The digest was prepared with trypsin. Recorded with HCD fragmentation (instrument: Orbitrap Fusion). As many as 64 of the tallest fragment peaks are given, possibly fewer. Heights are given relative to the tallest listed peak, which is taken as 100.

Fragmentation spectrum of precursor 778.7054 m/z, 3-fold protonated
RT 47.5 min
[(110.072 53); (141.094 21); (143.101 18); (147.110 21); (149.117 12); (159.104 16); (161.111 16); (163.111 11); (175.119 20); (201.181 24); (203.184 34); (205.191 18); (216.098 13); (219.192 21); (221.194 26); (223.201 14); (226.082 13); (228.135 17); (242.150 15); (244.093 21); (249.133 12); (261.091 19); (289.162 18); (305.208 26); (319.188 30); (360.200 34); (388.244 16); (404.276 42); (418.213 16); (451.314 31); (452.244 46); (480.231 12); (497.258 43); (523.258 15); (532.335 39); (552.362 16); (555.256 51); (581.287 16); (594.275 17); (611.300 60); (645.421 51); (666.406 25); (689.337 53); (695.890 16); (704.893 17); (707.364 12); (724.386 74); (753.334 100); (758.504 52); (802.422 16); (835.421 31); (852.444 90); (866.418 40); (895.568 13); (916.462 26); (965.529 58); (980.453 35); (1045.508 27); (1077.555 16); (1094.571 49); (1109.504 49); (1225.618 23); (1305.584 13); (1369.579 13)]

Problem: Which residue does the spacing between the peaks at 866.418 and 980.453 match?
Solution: A gap of 114.035 fits asparagine (N), residue mass 114.043.

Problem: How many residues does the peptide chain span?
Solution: Length: 17 residues.

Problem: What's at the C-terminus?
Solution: R = arginine.

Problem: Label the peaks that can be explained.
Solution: 175.119 (y1 +R), 289.162 (y2 +N), 360.200 (y3 +A), 497.258 (y4 +H), 249.133 (y4^2), 611.300 (y5 +N), 724.386 (y6 +L), 852.444 (y7 +Q), 965.529 (y8 +I), 1094.571 (y9 +E), 1225.618 (y10 +M), 452.244 (b1 +[iTRAQ8plex]-M[Oxidation]), 581.287 (b2 +E), 753.334 (b4 +GD), 866.418 (b5 +L), 980.453 (b6 +N), 1109.504 (b7 +E), 1369.579 (b9 +ME), 480.231 (y4-NH3), 594.275 (y5-NH3), 707.364 (y6-NH3), 835.421 (y7-NH3), 418.213 (y7-NH3^2), 1077.555 (y9-NH3), 689.337 (b4-CH4SO), 802.422 (b5-CH4SO), 916.462 (b6-CH4SO), 1045.508 (b7-CH4SO), 216.098 (NE-CO internal), 226.082 (NE-H2O internal), 228.135 (LN internal), 242.150 (IQ internal), 244.093 (NE internal), 261.091 (EM internal), 110.072 (Imm-H)

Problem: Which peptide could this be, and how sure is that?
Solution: [iTRAQ8plex]-M[Oxidation]EGDLNEMEIQLNHANR (secure, 99%)

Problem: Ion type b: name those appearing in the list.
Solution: b1, b2, b4, b5, b6, b7 and b9.

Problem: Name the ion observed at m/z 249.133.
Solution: m/z: 249.133 | Ion: y4^2 | Description: the last 4 residues (HANR), charge 2+

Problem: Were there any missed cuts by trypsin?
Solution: Zero missed sites.

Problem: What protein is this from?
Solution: Myosin-2 (MYH2, Q9TV63), residues 1622 to 1638; the same sequence is also encoded elsewhere (other genes: 12).